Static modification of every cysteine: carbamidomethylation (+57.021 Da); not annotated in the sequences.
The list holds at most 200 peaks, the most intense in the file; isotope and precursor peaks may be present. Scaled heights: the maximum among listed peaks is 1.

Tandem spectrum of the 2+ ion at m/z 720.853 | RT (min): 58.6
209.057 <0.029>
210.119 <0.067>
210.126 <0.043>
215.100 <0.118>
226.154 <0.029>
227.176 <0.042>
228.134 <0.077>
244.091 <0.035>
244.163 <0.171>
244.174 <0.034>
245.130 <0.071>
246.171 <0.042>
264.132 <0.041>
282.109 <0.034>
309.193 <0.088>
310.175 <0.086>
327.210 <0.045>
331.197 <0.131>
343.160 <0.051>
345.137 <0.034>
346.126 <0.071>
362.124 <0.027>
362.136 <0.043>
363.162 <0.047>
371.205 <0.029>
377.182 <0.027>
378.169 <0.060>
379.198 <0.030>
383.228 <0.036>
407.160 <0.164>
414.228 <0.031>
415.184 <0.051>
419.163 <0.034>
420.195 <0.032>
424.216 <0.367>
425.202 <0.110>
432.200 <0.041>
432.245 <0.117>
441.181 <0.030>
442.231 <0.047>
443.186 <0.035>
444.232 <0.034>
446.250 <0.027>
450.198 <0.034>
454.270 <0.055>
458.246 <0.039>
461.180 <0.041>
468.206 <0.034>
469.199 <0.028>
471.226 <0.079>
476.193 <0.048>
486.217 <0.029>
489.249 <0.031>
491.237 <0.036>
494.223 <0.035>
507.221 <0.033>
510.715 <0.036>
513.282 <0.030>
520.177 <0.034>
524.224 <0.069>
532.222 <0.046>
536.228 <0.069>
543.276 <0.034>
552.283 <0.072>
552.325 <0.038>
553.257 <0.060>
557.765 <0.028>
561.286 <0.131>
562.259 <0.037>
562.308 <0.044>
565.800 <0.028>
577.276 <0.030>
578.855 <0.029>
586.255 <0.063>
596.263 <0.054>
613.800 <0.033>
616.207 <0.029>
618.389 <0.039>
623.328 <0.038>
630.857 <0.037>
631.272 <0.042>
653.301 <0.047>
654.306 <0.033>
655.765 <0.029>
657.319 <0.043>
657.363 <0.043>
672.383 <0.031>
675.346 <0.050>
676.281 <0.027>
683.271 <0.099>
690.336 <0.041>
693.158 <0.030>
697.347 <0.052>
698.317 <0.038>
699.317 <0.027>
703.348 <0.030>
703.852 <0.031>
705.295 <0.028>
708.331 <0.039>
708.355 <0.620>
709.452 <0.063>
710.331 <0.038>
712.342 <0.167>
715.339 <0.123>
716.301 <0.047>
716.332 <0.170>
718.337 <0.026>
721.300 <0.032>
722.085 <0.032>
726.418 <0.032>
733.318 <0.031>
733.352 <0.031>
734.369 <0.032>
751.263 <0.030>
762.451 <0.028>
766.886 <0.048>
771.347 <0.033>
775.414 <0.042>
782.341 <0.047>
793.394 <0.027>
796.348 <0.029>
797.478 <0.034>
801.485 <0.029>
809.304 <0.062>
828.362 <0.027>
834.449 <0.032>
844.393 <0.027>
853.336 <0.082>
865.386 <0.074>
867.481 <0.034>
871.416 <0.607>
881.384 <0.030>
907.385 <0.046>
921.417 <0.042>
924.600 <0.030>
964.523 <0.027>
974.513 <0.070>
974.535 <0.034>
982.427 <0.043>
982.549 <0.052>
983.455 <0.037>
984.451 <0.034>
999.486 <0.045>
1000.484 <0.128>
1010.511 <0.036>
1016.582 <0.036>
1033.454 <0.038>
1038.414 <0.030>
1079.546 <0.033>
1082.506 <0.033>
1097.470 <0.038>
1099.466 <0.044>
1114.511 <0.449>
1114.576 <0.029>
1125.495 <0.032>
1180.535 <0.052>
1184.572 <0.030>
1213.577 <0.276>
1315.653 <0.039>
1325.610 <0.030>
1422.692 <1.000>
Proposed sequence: QVVDQYFETSPK
Posterior probability: 0.99
Alternative assignments: none
Formula: C65H97N15O22; Calculated mass: 1439.6933 Da; Intensity explained: 41%; Bond coverage: 9 of 11; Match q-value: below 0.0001; Protein: Putative aminopeptidase C13A11.05 (SPAC13A11.05, Q09735); Residues: 51-62; Species: Schizosaccharomyces pombe; Residues the ladder does not order: Q1-V2, P11-K12
Fragment matches: b2-H2O = 210.126, internal-VD = 215.100, y2-H2O = 226.154, b2 = 228.134, internal-DQ = 244.091, y2 = 244.163, b3-H2O = 309.193, b3-NH3 = 310.175, y3 = 331.197, internal-VDQ = 343.160, y4-H2O = 414.228, internal-ETSP = 415.184, b4-H2O = 424.216, b4-NH3 = 425.202, y4 = 432.245, b4 = 442.231, y8-H2O++ = 491.237, y5-H2O = 543.276, b5-H2O = 552.283, b5-NH3 = 553.257, y5 = 561.286, y6-H2O = 690.336, y6 = 708.355, precursor-NH3++ = 712.342, b6-H2O = 715.339, b6-NH3 = 716.332, b6 = 733.352, y7 = 871.416, y8 = 999.486, y9-NH3 = 1097.470, y9 = 1114.511, y10 = 1213.577

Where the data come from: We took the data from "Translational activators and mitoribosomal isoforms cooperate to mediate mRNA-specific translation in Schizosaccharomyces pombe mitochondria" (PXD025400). Organism: Schizosaccharomyces pombe 927. The study identifies translational activators (Cbp7, Cbp8) and partners controlling Cytb and Cox1 synthesis in fission yeast mitochondria. cMyc-tagged Cbp7, Mrh5 and Ppr4 were immunoprecipitated from mitochondrial extracts, with an untagged wild type as control, and co-purifying proteins were identified by LC-MS/MS. Conditions of this sample: material: mitochondria; extract: anti-cMyc immunoprecipitate. Proteins were subjected to digestion with trypsin. Instrument: timsTOF Pro.